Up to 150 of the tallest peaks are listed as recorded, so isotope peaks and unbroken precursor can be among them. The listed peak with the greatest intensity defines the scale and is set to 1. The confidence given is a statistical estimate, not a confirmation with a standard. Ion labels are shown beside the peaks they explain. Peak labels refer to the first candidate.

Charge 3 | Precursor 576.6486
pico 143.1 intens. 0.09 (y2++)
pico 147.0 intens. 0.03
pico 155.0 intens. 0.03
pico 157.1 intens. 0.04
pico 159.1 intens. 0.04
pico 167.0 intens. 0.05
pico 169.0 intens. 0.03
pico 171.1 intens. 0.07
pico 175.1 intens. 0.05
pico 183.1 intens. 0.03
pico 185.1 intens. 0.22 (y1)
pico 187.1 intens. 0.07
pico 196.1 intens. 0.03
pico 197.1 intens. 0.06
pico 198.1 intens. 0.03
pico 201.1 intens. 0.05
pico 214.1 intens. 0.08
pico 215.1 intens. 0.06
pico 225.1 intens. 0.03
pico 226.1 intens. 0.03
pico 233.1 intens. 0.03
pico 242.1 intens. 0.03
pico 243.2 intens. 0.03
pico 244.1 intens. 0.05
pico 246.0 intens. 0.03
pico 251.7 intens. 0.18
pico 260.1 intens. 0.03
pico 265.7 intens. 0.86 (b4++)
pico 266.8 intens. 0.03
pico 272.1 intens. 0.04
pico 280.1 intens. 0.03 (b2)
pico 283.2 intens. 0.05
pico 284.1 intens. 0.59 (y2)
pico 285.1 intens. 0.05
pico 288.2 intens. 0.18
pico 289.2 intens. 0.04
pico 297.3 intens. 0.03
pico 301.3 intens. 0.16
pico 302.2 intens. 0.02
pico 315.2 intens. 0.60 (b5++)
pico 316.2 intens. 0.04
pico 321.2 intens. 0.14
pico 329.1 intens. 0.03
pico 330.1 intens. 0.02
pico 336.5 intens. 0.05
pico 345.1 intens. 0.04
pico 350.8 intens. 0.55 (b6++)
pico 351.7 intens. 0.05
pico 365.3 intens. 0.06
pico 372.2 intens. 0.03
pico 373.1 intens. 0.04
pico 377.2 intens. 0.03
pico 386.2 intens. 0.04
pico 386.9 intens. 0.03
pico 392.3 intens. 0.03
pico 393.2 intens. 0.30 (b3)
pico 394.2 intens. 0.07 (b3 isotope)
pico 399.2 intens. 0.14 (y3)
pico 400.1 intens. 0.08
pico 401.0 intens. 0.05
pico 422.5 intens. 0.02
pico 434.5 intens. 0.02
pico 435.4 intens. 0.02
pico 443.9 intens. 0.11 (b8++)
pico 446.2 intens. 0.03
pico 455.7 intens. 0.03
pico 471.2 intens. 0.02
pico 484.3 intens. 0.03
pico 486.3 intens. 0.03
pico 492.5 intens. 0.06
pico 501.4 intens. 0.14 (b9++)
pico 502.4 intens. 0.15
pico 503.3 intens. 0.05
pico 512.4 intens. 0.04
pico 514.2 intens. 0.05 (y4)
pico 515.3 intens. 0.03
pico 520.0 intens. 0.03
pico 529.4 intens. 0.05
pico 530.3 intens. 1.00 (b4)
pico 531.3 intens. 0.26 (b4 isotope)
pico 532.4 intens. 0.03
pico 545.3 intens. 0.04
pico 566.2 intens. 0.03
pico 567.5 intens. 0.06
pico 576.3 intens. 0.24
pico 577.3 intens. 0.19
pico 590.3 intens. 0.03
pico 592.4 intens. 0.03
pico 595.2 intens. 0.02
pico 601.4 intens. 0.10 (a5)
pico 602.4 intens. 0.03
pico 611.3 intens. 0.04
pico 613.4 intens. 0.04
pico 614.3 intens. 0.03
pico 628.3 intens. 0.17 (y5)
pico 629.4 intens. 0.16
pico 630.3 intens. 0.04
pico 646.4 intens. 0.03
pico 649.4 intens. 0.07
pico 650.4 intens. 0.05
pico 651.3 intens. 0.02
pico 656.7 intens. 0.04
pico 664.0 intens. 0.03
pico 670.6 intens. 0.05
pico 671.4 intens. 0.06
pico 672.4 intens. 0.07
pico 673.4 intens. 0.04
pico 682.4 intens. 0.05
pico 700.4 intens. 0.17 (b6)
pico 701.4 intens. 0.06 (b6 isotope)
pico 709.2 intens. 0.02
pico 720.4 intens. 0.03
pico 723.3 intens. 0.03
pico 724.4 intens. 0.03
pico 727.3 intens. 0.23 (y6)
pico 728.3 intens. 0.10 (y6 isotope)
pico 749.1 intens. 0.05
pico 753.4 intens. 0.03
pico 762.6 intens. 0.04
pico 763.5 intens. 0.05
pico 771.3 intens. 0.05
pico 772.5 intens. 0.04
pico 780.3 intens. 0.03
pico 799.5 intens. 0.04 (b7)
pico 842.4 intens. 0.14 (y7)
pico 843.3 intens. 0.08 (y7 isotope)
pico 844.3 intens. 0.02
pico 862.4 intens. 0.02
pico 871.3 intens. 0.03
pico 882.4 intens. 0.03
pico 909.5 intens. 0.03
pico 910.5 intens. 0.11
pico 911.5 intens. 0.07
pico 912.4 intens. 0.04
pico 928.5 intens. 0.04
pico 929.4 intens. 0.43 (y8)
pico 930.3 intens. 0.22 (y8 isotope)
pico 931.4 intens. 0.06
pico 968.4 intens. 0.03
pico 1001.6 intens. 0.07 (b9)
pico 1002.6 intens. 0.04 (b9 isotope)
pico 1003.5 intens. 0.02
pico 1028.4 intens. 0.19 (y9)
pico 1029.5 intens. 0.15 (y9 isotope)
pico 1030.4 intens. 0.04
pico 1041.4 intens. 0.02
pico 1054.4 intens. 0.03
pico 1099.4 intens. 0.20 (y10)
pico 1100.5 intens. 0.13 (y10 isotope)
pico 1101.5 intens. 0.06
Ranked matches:
1. R(+10)LLHVAVSDVNDDVR(+10) (prob. 99%)
Mods: a heavy SILAC label on R1 and a heavy SILAC label on R15
Chemical formula: C60[13C]12H122N16[15N]8O24
Precursor mass error: +0.6 ppm
Intensity explained: 57%
Cleavages seen: 13 of 14
Protein: 26S proteasome non-ATPase regulatory subunit 1 (PSMD1, Q99460)
Organism: Homo sapiens
Measured neutral mass: 1726.924 Da

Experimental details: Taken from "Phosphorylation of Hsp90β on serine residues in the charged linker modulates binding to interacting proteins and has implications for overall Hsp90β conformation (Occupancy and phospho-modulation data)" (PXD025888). Source species: Homo sapiens. The peptides were measured on Orbitrap Fusion. The fragment scans are low resolution (about ±0.5 m/z).